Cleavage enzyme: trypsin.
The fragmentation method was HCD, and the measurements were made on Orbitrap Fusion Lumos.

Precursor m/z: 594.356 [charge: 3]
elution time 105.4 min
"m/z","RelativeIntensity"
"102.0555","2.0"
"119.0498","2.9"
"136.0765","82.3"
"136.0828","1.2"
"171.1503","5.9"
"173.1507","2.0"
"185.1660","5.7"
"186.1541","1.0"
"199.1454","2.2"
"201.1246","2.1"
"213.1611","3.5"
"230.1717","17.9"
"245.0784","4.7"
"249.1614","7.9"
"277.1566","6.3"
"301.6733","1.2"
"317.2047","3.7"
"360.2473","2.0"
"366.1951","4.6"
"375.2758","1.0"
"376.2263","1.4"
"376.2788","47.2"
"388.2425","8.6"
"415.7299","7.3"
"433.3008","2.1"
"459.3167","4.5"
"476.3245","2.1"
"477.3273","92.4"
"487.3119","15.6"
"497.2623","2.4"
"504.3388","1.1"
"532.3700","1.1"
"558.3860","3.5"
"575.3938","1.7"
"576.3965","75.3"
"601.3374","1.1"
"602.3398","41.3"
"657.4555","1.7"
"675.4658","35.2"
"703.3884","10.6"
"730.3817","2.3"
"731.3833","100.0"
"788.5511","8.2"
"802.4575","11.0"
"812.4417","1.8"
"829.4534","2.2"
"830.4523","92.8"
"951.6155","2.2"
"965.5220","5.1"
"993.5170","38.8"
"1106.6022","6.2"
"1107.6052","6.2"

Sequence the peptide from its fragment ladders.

Given a precursor m/z of 594.356 and a charge of 3+, the neutral mass equals 1780.046 Da.

y ladder from the C-terminus, baseline water + proton = 19.018:
y1 376.2788: +357.2610 = K(+229.16)
y2 477.3273: +101.0485 = T
y3 576.3965: +99.0692 = V
y4 675.4658: +99.0693 = V
y5 788.5511: +113.0853 = L/I
y6 951.6155: +163.0644 = Y
Difference between MH+ and the last y ion: 829.44 = an unresolved gap

Here is the b series, read from the N-terminus and starting from a proton (1.007):
b1 317.2047: +316.1974 = S with the terminal +229.16
b2 388.2425: +71.0378 = A
b3 487.3119: +99.0694 = V
b4 602.3398: +115.0279 = D
b5 731.3833: +129.0435 = E
b6 830.4523: +99.0690 = V
b7 993.5170: +163.0647 = Y
b8 1106.6022: +113.0852 = L/I

The spectrum matches (+229.16)-SAVDEVYLVVTK(+229.16), whose calculated mass is 1780.039 Da. The mass differences alone cannot distinguish L from I.

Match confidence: firm
Ions assigned:
* 376.2788 = y1
* 477.3273 = y2
* 576.3965 = y3
* 675.4658 = y4
* 788.5511 = y5
* 951.6155 = y6
* 317.2047 = b1
* 388.2425 = b2
* 487.3119 = b3
* 602.3398 = b4
* 731.3833 = b5
* 830.4523 = b6
* 993.5170 = b7
* 1106.6022 = b8
* 558.3860 = y3-H2O
* 657.4555 = y4-H2O
* 812.4417 = b6-H2O
* 360.2473 = a2
* 459.3167 = a3
* 703.3884 = a5
* 802.4575 = a6
* 965.5220 = a7
* 171.1503 = internal VV-CO
* 185.1660 = internal LV-CO
* 199.1454 = internal VV
* 201.1246 = internal VT
* 213.1611 = internal LV
* 245.0784 = internal DE
* 249.1614 = internal YL-CO
* 277.1566 = internal YL
* 376.2263 = internal VYL
* 102.0555 = immonium E
* 136.0765 = immonium Y
* 230.1717 = whole tag
* 1107.6052 = b8 13C